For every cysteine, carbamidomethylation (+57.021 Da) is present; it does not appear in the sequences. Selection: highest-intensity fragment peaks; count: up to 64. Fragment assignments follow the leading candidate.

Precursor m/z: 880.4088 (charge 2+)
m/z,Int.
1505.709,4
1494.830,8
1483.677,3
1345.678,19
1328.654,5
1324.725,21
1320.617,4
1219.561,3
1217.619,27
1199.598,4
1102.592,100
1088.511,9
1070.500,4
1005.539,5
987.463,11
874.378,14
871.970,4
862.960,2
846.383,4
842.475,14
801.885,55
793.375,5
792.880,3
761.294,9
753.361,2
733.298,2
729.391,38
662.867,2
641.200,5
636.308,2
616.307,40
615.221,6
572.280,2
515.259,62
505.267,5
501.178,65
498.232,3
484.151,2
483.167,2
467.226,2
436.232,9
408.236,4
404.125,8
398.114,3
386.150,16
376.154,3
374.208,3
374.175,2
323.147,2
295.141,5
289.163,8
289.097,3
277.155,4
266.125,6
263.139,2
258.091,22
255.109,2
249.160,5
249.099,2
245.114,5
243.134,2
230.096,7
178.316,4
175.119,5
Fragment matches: y(1) +R = 175.12 | y(2) +N = 289.16 | y(4) +PE = 515.26 | y(5) +T = 616.31 | y(6) +L = 729.39 | y(7) +I = 842.48 | y(8) +Y = 1005.54 | y(9) +P = 1102.59 | y(10) +D = 1217.62 | y(11) +Q = 1345.68 | y(12) +C = 1505.71 | y(12)^2+ = 753.36 | y(13)^2+ +P = 801.89 | b(2) +[+43.0058]-NP = 255.11 | y(4)-17 = 498.23 | y(10)-18 = 1199.60 | y(11)-17 = 1328.65 | y(13)-18^2+ = 792.88 | y(13)-17^2+ = 793.38 | b(3)-17 = 398.11 | b(5)-17 = 641.20 | PC-28 internal = 230.10 | YI-28 internal = 249.16 | PC internal = 258.09 | YI internal = 277.16 | CQ internal = 289.10 | PYI internal = 374.21 | DPY internal = 376.15 | PCQ internal = 386.15 | CQD internal = 404.13 | PCQD internal = 501.18 | PCQDPY internal = 761.29
Rank 1: [+43.0058]-NPCQDPYILTPENR
Confidence: 0.85
Modifications: carbamylation on the N-terminus
Chemical formula: C74H114N22O26S
Monoisotopic mass: 1758.7995 Da
Precursor error: +2.0 ppm
Matched intensity: 78%
Protein's organism: Homo sapiens
Order not fixed by the main ion series: P11-E12

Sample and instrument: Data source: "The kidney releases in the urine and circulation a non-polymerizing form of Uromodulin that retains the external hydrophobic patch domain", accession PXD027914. Derived from Homo sapiens. Sample conditions: method: Orbitrap Fusion Lumos, trypsin digest, EThcD. Cleavage enzyme: trypsin. Fragmentation: HCD.